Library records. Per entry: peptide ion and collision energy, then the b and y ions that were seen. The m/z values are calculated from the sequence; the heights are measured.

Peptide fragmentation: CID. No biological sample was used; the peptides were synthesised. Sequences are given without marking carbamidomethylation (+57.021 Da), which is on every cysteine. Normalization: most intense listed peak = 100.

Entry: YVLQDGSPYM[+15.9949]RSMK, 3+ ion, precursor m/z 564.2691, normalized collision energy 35
* 1187.518 ... 0.1 "y10"
* 1072.491 ... 0.1 "y9"
* 1023.478 ... 0.1 "b9"
* 928.438 ... 0.2 "y7"
* 860.415 ... 0.1 "b8"
* 831.385 ... 0.3 "y6"
* 772.847 ... 0.6 "b13++"
* 764.368 ... 4.0 "y13++"
* 763.362 ... 0.4 "b7"
* 714.834 ... 100.0 "y12++"
* 707.327 ... 0.4 "b12++"
* 676.330 ... 0.3 "b6"
* 668.322 ... 0.3 "y5"
* 663.811 ... 0.1 "b11++"
* 658.292 ... 19.0 "y11++"
* 619.309 ... 1.7 "b5"
* 594.263 ... 7.1 "y10++"
* 536.749 ... 6.6 "y9++"
* 521.286 ... 0.8 "y4"
* 508.239 ... 1.6 "y8++"
* 504.282 ... 1.7 "b4"
* 464.723 ... 1.6 "y7++"
* 416.196 ... 0.2 "y6++"
* 376.223 ... 1.5 "b3"
* 365.185 ... 0.1 "y3"
* 334.665 ... 0.5 "y5++"
* 278.153 ... 0.3 "y2"
* 263.139 ... 11.2 "b2"
* 261.147 ... 0.5 "y4++"
* 183.096 ... 0.2 "y3++"

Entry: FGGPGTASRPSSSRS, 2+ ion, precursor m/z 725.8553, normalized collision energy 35
* 1303.635 ... 0.2 "y14"
* 1246.613 ... 0.1 "y13"
* 1189.592 ... 4.7 "y12"
* 1189.560 ... 4.7 "b13"
* 1102.528 ... 2.8 "b12"
* 1092.539 ... 0.4 "y11"
* 1035.518 ... 1.2 "y10"
* 1015.496 ... 3.9 "b11"
* 934.470 ... 3.0 "y9"
* 928.464 ... 1.6 "b10"
* 863.433 ... 1.4 "y8"
* 831.411 ... 57.2 "b9"
* 776.401 ... 1.2 "y7"
* 675.310 ... 1.9 "b8"
* 673.334 ... 77.0 "b14++"
* 652.321 ... 15.5 "y14++"
* 623.810 ... 19.3 "y13++"
* 620.300 ... 100.0 "y6"
* 595.300 ... 15.9 "y12++"
* 595.283 ... 15.9 "b13++"
* 588.278 ... 7.0 "b7"
* 551.767 ... 9.6 "b12++"
* 546.773 ... 0.9 "y11++"
* 523.247 ... 3.0 "y5"
* 518.263 ... 3.3 "y10++"
* 517.241 ... 3.5 "b6"
* 508.251 ... 1.1 "b11++"
* 467.739 ... 5.8 "y9++"
* 436.215 ... 7.3 "y4"
* 432.220 ... 1.6 "y8++"
* 416.209 ... 2.8 "b9++"
* 416.193 ... 2.8 "b5"
* 388.704 ... 4.7 "y7++"
* 359.171 ... 0.9 "b4"
* 349.183 ... 3.5 "y3"
* 262.151 ... 3.2 "y2"
* 262.119 ... 3.2 "b3"
* 205.097 ... 0.5 "b2"

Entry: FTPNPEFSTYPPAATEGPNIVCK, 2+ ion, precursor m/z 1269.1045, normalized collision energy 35
* 1980.937 ... 0.3 "y18"
* 1904.870 ... 0.1 "b18"
* 1851.895 ... 2.7 "y17"
* 1807.817 ... 0.7 "b17"
* 1750.796 ... 1.9 "b16"
* 1704.826 ... 8.3 "y16"
* 1621.753 ... 0.8 "b15"
* 1617.794 ... 4.7 "y15"
* 1520.706 ... 2.0 "b14"
* 1516.746 ... 10.7 "y14"
* 1449.668 ... 1.5 "b13"
* 1378.631 ... 0.1 "b12"
* 1353.683 ... 100.0 "y13"
* 1281.579 ... 0.3 "b11"
* 1256.630 ... 2.5 "y12"
* 1184.526 ... 23.0 "b10"
* 1159.578 ... 1.5 "y11"
* 1088.541 ... 4.6 "y10"
* 1021.463 ... 2.5 "b9"
* 1017.503 ... 5.7 "y9"
* 926.451 ... 0.1 "y17++"
* 920.415 ... 1.2 "b8"
* 916.456 ... 2.0 "y8"
* 852.917 ... 0.1 "y16++"
* 833.383 ... 2.0 "b7"
* 809.401 ... 0.1 "y15++"
* 787.413 ... 5.9 "y7"
* 730.392 ... 1.4 "y6"
* 686.314 ... 0.8 "b6"
* 677.345 ... 0.3 "y13++"
* 633.339 ... 0.1 "y5"
* 628.819 ... 0.1 "y12++"
* 580.292 ... 0.1 "y11++"
* 557.272 ... 0.4 "b5"
* 519.296 ... 0.3 "y4"
* 460.219 ... 0.2 "b4"
* 406.212 ... 0.6 "y3"

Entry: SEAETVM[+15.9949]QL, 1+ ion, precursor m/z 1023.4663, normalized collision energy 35
* 936.434 ... 0.4 "y8"
* 892.372 ... 77.7 "b8"
* 807.392 ... 37.5 "y7"
* 764.313 ... 41.9 "b7"
* 736.355 ... 17.2 "y6"
* 617.278 ... 37.3 "b6"
* 607.312 ... 31.4 "y5"
* 518.209 ... 4.0 "b5"
* 506.264 ... 18.2 "y4"
* 417.162 ... 4.6 "b4"
* 407.196 ... 100.0 "y3"
* 288.119 ... 0.6 "b3"